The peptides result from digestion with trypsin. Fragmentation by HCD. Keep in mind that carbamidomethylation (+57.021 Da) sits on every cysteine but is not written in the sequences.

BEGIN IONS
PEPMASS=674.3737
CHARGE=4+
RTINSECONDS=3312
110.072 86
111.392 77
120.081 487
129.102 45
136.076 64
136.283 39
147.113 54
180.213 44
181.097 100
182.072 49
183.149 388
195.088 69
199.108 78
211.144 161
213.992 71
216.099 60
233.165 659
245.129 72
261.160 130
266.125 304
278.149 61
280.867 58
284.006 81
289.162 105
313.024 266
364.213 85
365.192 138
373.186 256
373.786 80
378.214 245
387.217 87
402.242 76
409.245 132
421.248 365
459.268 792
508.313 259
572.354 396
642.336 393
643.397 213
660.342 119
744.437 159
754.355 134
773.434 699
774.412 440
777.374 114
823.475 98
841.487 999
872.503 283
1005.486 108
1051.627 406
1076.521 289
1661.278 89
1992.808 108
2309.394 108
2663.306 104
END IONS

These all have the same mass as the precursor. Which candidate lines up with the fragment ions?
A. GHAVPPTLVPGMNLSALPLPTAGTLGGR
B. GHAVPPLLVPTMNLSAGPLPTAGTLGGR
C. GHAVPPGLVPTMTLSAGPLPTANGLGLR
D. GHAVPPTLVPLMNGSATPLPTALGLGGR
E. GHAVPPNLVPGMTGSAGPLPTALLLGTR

D, which is GHAVPPTLVPLMNGSATPLPTALGLGGR. A count of matched b and y ions gives 9 for A, 5 for B, 3 for C, 16 for D and 3 for E.

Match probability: 99%
Peak identities: [(841.487, "y9"), (459.268, "y5"), (773.434, "b8"), (1051.627, "y11"), (572.354, "y6"), (642.336, "b7-18"), (183.149, "int PL-28"), (421.248, "y9(2+)"), (266.125, "b3"), (872.503, "b9"), (508.313, "int PPTLV"), (378.214, "b8-18(2+)"), (643.397, "y7"), (211.144, "int PL"), (744.437, "y8"), (365.192, "b4"), (409.245, "int PPTL"), (660.342, "b7"), (289.162, "y3"), (181.097, "int PT-18"), (823.475, "y9-18"), (387.217, "b8(2+)"), (110.072, "H immonium"), (364.213, "y8-17(2+)"), (199.108, "int PT"), (402.242, "y4"), (195.088, "b2"), (216.099, "int GSA")]